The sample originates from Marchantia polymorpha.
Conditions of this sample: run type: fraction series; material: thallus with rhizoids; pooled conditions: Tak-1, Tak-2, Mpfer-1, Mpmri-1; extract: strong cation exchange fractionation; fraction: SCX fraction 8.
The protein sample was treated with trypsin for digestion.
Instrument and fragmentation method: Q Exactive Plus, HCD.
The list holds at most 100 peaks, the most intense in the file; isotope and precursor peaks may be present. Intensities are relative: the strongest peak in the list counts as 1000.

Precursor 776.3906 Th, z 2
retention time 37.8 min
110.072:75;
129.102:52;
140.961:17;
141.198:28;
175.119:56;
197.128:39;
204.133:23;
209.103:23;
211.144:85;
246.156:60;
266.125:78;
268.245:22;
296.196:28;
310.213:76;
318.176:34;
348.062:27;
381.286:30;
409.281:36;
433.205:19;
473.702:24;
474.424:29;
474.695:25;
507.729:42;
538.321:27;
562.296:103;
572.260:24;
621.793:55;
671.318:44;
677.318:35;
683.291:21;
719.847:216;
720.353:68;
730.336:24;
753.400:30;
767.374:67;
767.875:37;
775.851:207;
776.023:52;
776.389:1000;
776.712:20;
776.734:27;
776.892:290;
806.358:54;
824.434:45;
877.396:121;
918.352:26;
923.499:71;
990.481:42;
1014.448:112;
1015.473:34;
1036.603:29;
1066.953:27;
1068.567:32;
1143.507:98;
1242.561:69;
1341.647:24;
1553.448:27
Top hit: LPVVEHAEDGTTQR - 0.99
Chemical formula: C65H106N20O24
Monoisotopic mass: 1550.7689 Da
Explained intensity: 73%
Cleavages seen: 10 of 13
Precursor neutral mass: 1550.767 Da
Fragment assignments:
175.119,y1
562.296,y5
677.318,y6
806.358,y7
877.396,y8
1014.448,y9
507.729,y9++
1143.507,y10
572.260,y10++
1242.561,y11
621.793,y11++
1341.647,y12
671.318,y12++
719.847,y13++
211.144,b2
310.213,b3
409.281,b4
538.321,b5
990.481,b9
381.286,a4
767.374,parent-H2O++
776.389,parent++
197.128,internal PV
209.103,internal HA
296.196,internal PVV
110.072,imm(H)
720.353,y13++ iso1
767.875,parent-H2O++ iso1
776.892,parent++ iso1